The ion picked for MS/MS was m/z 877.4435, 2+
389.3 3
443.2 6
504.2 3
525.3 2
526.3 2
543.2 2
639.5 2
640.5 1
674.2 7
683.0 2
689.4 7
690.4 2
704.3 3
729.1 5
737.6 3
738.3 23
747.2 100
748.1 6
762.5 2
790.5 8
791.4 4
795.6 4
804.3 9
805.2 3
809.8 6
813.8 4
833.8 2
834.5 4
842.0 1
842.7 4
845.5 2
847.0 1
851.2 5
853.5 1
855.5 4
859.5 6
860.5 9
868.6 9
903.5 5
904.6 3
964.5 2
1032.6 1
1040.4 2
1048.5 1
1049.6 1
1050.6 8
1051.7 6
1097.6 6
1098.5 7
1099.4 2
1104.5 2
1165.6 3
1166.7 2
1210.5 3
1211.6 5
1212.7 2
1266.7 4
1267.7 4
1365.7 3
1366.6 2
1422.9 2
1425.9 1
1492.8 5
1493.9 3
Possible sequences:
- FNPETDFLTGKDGK(cam)K 0.65
- FNPETDFLTGKDGKK(cam) 0.05
Observed mass: 1752.872 Da
Matched peaks (top candidate):
- 389.3: y(3)
- 504.2: y(4)
- 689.4: y(6)
- 690.4: y(6) isotope
- 704.3: b(6)
- 738.3: y(13)-H2O++ or y(13)-NH3++
- 747.2: y(13)++
- 790.5: y(7)
- 791.4: y(7) isotope
- 804.3: y(14)++ or b(14)++
- 851.2: b(7)
- 868.6: parent-H2O++
- 903.5: y(8)
- 904.6: y(8) isotope
- 964.5: b(8)
- 1032.6: y(9)-H2O
- 1048.5: b(9)-NH3
- 1050.6: y(9)
- 1051.7: y(9) isotope
- 1104.5: b(10)-H2O
- 1165.6: y(10)
- 1166.7: y(10) isotope
- 1266.7: y(11)
- 1267.7: y(11) isotope
- 1365.7: b(12)
- 1366.6: b(12) isotope
- 1492.8: y(13)
- 1493.9: y(13) isotope

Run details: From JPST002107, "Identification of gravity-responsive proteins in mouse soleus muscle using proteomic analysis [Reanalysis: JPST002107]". The biological source of the sample is Mus musculus. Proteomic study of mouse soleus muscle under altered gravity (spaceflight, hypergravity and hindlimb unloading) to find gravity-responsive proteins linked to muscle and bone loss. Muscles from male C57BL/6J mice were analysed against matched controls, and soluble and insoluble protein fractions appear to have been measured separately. The proteins had been digested by trypsin. The mass spectrometer used was LTQ Orbitrap Elite, with CID as the fragmentation method. Fragment tolerance: 0.5 m/z.